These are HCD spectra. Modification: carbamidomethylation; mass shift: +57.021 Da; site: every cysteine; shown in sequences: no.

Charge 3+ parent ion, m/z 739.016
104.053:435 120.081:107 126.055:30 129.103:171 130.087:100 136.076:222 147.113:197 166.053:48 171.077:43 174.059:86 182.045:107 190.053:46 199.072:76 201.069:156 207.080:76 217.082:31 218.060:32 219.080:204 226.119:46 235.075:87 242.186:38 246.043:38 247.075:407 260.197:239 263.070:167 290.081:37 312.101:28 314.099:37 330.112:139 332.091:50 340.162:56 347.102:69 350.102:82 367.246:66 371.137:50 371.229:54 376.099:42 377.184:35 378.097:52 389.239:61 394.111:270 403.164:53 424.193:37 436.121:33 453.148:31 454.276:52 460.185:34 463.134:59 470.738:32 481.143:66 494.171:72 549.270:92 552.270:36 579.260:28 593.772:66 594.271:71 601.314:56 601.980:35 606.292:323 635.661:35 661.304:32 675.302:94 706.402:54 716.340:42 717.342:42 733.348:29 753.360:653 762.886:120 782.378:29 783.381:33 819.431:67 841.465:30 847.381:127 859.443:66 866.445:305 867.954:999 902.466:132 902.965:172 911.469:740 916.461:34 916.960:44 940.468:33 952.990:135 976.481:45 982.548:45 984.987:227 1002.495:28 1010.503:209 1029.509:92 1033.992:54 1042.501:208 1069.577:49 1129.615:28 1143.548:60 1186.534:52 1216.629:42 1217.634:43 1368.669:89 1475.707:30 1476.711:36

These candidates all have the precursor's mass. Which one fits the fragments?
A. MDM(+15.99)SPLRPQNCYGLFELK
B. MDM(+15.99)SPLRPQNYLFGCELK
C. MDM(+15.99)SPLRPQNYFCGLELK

Choice B, MDM(+15.99)SPLRPQNYLFGCELK.

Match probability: 0.98
Ion assignments: 867.954: y14^2 | 911.469: y15^2 | 753.360: y6 | 104.053: Imm-M | 247.075: b2 | 606.292: y5 | 866.445: y7 | 394.111: b3 | 260.197: y2 | 984.987: y16^2 | 136.076: Imm-Y | 1010.503: y17-CH4SO^2 | 1042.501: y17^2 | 219.080: a2 | 147.113: y1 | 902.965: y15-NH3^2 | 129.103: y1-H2O | 263.070: internal DM(+15.99) | 330.112: b3-CH4SO | 952.990: y16-CH4SO^2 | 902.466: y15-H2O^2 | 847.381: b7 | 762.886: y12^2 | 120.081: Imm-F | 130.087: y1-NH3 | 675.302: b11^2 | 549.270: y4 | 1029.509: y8 | 1368.669: y11 | 235.075: internal M(+15.99)S | 350.102: internal DM(+15.99)S | 207.080: internal M(+15.99)S-CO | 494.171: internal FGCE | 594.271: b10^2 isotope | 347.102: internal GCE | 819.431: y13^2 | 481.143: b4 | 859.443: y14-NH3^2 | 367.246: internal PLR | 593.772: b10^2 | 389.239: y3 | 1143.548: y9 | 463.134: b4-H2O | 340.162: internal PQN | 1033.992: y17-NH3^2 | 371.229: y3-H2O | 706.402: internal PLRPQN | 403.164: internal CEL | 1186.534: b10 | 454.276: internal SPLR | 332.091: internal DM(+15.99)S-H2O | 226.119: internal PQ | 976.481: y16-NH3^2 | 376.099: b3-H2O | 242.186: y2-H2O | 424.193: b7^2 | 290.081: internal CE | 377.184: y6^2 | 460.185: internal GCEL | 783.381: b7-CH4SO | 218.060: internal GC | 453.148: a4 | 733.348: p-NH3^3